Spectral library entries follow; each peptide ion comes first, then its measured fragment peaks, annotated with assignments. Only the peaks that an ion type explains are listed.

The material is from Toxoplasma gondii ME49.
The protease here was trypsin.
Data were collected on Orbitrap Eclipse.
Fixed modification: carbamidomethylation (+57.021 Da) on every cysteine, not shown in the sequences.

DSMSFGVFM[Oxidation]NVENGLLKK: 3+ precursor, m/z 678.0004
- 120.0806 ... 100.0 [immonium F]
- 129.1020 ... 74.1 [y1-H2O]
- 147.1125 ... 31.7 [y1]
- 175.0718 ... 48.7 [a2]
- 203.0658 ... 35.2 [b2]
- 275.2071 ... 31.1 [y2]
- 292.1299 ... 49.1 [int SFG]
- 304.1678 ... 24.2 [int FGV]
- 316.0977 ... 42.7 [b3-H2O]
- 558.4056 ... 27.9 [y5]
- 646.3459 ... 35.4 [y11-NH3²⁺]
- 654.8599 ... 57.3 [y11²⁺]
- 672.4416 ... 22.7 [y6]
- 732.8983 ... 51.1 [y13²⁺]
- 733.3976 ... 68.8 [y13²⁺ iso1]
- 801.4880 ... 35.0 [y7]
- 802.4869 ... 35.8 [y7 iso1]
- 806.4332 ... 45.1 [y14²⁺]
- 849.9492 ... 41.5 [y15²⁺]
- 850.4495 ... 70.8 [y15²⁺ iso1]
- 1014.5956 ... 47.5 [y9]
- 1161.6396 ... 33.0 [y10]
- 1308.6959 ... 33.7 [y11]
- 1309.6956 ... 41.9 [y11 iso1]
Match confidence: 99%

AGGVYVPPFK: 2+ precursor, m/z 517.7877
- 84.0803 ... 5.3 [immonium K-NH3]
- 101.0703 ... 4.7 [a2]
- 120.0804 ... 6.9 [immonium F]
- 129.0653 ... 7.5 [b2]
- 129.1016 ... 18.5 [y1-H2O]
- 130.0859 ... 1.4 [y1-NH3]
- 136.0752 ... 9.0 [immonium Y]
- 147.1124 ... 4.7 [y1]
- 186.0870 ... 13.9 [b3]
- 197.1286 ... 1.9 [int VP]
- 214.1181 ... 2.8 [int GGV]
- 235.1439 ... 5.2 [int VY-CO]
- 257.1605 ... 22.5 [a4]
- 263.1387 ... 5.7 [int VY]
- 285.1564 ... 4.9 [b4]
- 294.1810 ... 3.4 [y2]
- 320.1608 ... 2.4 [int GVY]
- 342.1808 ... 2.4 [int PPF]
- 360.1917 ... 10.9 [int YVP]
- 377.1830 ... 1.6 [int GGVY]
- 391.2342 ... 9.3 [y3]
- 420.2237 ... 3.5 [a5]
- 448.2203 ... 2.3 [b5]
- 470.2769 ... 5.3 [y4-H2O]
- 488.2869 ... 100.0 [y4]
- 587.3537 ... 12.1 [y5]
- 750.4179 ... 23.9 [y6]
- 963.5228 ... 2.4 [y9]
Match confidence: 99%

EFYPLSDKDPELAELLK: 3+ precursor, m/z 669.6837
- 120.0805 ... 36.8 [immonium F]
- 129.1018 ... 28.5 [y1-H2O]
- 130.0859 ... 10.4 [y1-NH3]
- 136.0754 ... 100.0 [immonium Y]
- 147.1126 ... 24.0 [y1]
- 183.1493 ... 35.9 [int PL-CO]
- 187.1441 ... 9.2 [y3²⁺]
- 211.1444 ... 16.8 [int PL]
- 227.1027 ... 7.7 [int PE]
- 243.1342 ... 8.2 [int EL]
- 249.1235 ... 82.7 [a2]
- 259.1082 ... 16.6 [b2-H2O]
- 260.1969 ... 14.5 [y2]
- 277.1190 ... 42.0 [b2]
- 298.1770 ... 9.7 [int PLS]
- 314.1739 ... 7.5 [int ELA]
- 373.2819 ... 10.9 [y3]
- 413.2047 ... 15.6 [int PLSD]
- 446.1891 ... 14.5 [int SDKD]
- 456.7750 ... 22.2 [y8²⁺]
- 523.2938 ... 22.3 [y14³⁺]
- 523.6274 ... 31.0 [y14³⁺ iso1]
- 573.3626 ... 19.6 [y5]
- 656.3277 ... 28.9 [int PLSDKD]
- 679.3674 ... 33.7 [y12²⁺]
- 686.4471 ... 22.6 [y6]
- 735.9080 ... 21.2 [y13²⁺]
- 736.4048 ... 26.2 [y13²⁺ iso1]
- 775.9280 ... 9.3 [y14-NH3²⁺]
- 784.4345 ... 77.7 [y14²⁺]
- 784.9362 ... 97.7 [y14²⁺ iso1]
- 865.9662 ... 9.6 [y15²⁺]
- 866.4617 ... 19.0 [y15²⁺ iso1]
- 912.5433 ... 63.2 [y8]
- 1027.5677 ... 22.6 [y9]
- 1155.6597 ... 7.3 [y10]
- 1357.7197 ... 15.0 [y12]
Match confidence: 99%

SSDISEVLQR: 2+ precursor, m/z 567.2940
- 84.0439 ... 2.2 [immonium E-H2O]
- 86.0959 ... 11.4 [immonium L/I]
- 102.0547 ... 2.1 [immonium E]
- 147.0759 ... 7.8 [a2]
- 157.0600 ... 6.6 [b2-H2O]
- 158.0925 ... 1.5 [y1-NH3]
- 175.0708 ... 7.7 [b2]
- 175.1185 ... 10.7 [y1]
- 201.1228 ... 13.1 [int IS]
- 203.0651 ... 1.6 [int SD]
- 217.0809 ... 2.0 [int SE]
- 229.1182 ... 2.8 [int DI]
- 272.0873 ... 22.5 [b3-H2O]
- 286.1485 ... 2.4 [y2-NH3]
- 290.0981 ... 30.0 [b3]
- 298.1381 ... 1.5 [int SDI-H2O]
- 303.1775 ... 4.5 [y2]
- 316.1504 ... 4.0 [int SDI]
- 375.1871 ... 5.7 [a4]
- 399.2331 ... 1.9 [y3-NH3]
- 403.1835 ... 2.1 [b4]
- 416.2618 ... 10.8 [y3]
- 515.3304 ... 15.4 [y4]
- 558.2894 ... 1.4 [prec-H2O²⁺]
- 644.3723 ... 19.0 [y5]
- 713.3938 ... 4.2 [y6-H2O]
- 731.4044 ... 100.0 [y6]
- 826.4722 ... 1.8 [y7-H2O]
- 844.4897 ... 21.1 [y7]
- 959.5161 ... 24.1 [y8]
Match confidence: 99%

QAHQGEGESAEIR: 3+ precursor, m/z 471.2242
- 101.0705 ... 5.3 [a1]
- 102.0546 ... 20.9 [immonium E]
- 110.0709 ... 10.3 [immonium H]
- 131.0810 ... 9.3 [int SA-CO]
- 141.0657 ... 5.6 [int SA-H2O]
- 159.0761 ... 15.2 [int SA]
- 173.0917 ... 6.5 [int AE-CO]
- 175.1189 ... 20.0 [y1]
- 187.0712 ... 16.3 [int GE]
- 201.0869 ... 4.1 [int AE]
- 224.1073 ... 5.2 [b4-H2O²⁺]
- 252.6186 ... 5.6 [b5-H2O²⁺]
- 266.1251 ... 5.1 [int HQ]
- 271.1764 ... 7.2 [y2-NH3]
- 288.1195 ... 6.3 [int ESA]
- 288.2035 ... 53.8 [y2]
- 317.1417 ... 8.4 [b6-H2O²⁺]
- 319.1512 ... 9.9 [b3-H2O]
- 320.1358 ... 13.5 [b3-NH3]
- 337.1613 ... 13.4 [b3]
- 345.6517 ... 9.7 [b7-H2O²⁺]
- 399.2343 ... 9.2 [y3-H2O]
- 410.1746 ... 6.3 [b8-H2O²⁺]
- 417.2462 ... 46.7 [y3]
- 447.2106 ... 4.5 [b4-H2O]
- 448.1944 ... 18.7 [b4-NH3]
- 465.2200 ... 4.2 [b4]
- 488.2836 ... 45.5 [y4]
- 505.2169 ... 22.2 [b5-NH3]
- 557.3089 ... 5.6 [y5-H2O]
- 575.3160 ... 100.0 [y5]
- 633.2770 ... 5.1 [b6-H2O]
- 634.2587 ... 17.8 [b6-NH3]
- 651.2847 ... 6.3 [b6]
- 686.3513 ... 8.0 [y6-H2O]
- 690.2996 ... 4.4 [b7-H2O]
- 691.2805 ... 20.6 [b7-NH3]
- 704.3591 ... 12.1 [y6]
- 708.3063 ... 8.6 [b7]
- 743.3695 ... 8.8 [y7-H2O]
- 761.3796 ... 30.0 [y7]
- 820.3261 ... 7.4 [b8-NH3]
- 837.3438 ... 4.7 [b8]
- 947.4393 ... 5.9 [y9]
Match confidence: 99%

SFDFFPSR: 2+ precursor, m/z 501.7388
- 120.0807 ... 34.9 [immonium F]
- 167.0812 ... 3.3 [int PS-H2O]
- 175.1189 ... 19.4 [y1]
- 185.0933 ... 4.0 [int PS]
- 207.1130 ... 100.0 [a2]
- 235.1082 ... 24.1 [b2]
- 263.1034 ... 8.1 [int FD]
- 342.1785 ... 12.9 [y3-NH3]
- 350.1353 ... 19.3 [b3]
- 359.2050 ... 25.1 [y3]
- 506.2745 ... 25.6 [y4]
- 653.3418 ... 46.3 [y5]
- 751.3466 ... 3.2 [y6-NH3]
- 768.3693 ... 84.1 [y6]
Match confidence: 99%